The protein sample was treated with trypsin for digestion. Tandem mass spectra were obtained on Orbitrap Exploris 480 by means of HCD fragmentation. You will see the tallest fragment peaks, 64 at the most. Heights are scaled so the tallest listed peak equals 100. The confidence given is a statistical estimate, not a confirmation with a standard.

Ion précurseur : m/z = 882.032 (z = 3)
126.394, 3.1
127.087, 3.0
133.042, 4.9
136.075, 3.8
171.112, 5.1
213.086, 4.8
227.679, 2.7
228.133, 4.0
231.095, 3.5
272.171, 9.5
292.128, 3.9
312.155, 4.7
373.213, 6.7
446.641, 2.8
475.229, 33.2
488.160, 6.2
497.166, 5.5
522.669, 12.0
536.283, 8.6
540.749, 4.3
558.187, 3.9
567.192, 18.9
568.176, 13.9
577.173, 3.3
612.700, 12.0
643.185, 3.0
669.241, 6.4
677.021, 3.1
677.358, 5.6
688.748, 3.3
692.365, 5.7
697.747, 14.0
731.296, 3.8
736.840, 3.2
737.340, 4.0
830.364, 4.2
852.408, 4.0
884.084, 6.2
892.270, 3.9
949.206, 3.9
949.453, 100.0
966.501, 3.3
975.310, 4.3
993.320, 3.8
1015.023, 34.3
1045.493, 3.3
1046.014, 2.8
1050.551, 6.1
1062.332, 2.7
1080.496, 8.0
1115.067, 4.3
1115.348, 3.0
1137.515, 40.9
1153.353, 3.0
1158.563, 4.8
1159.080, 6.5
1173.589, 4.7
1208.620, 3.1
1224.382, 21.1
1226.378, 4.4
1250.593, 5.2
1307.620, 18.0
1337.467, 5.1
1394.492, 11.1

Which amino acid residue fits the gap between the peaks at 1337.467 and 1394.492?
Between the peaks lies a gap of 57.025, matching glycine (G), for which the residue mass is 57.021.

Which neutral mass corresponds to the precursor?
2643.074 Da, the result of (m/z minus 1.00728) times 3.

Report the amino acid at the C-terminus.
It is arginine (R).

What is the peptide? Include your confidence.
  EPGC(+57.02)GC(+57.02)C(+57.02)ATC(+57.02)ALGLGMPC(+57.02)GVYTPR (95%)
  PEGC(+57.02)GC(+57.02)C(+57.02)ATC(+57.02)ALGLGMPC(+57.02)GVYTPR (5%)
Two adjacent residues could be the other way round.

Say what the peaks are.
imm. C(cam) = 133.04; imm. Y = 136.08; int LG = 171.11; int GLG = 228.13; y2+ = 272.17; y3+ = 373.21; y8++ = 475.23; y4+ = 536.28; y9++ = 540.75; b6-H2O+ = 643.19; y6+ = 692.37; y7+ = 852.41; b8+ = 892.27; y8+ = 949.45; b9-H2O+ = 975.31; b9+ = 993.32; y9+ = 1080.50; y10+ = 1137.52; b10+ = 1153.35; b11+ = 1224.38; y11+ = 1250.59; y12+ = 1307.62; b12+ = 1337.47; b13+ = 1394.49

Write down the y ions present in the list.
y2, y3, y4, y6, y7, y8, y9, y10, y11 and y12.

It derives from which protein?
Insulin-like growth factor-binding protein 4 (IGFBP4, P22692), residues 50 to 73.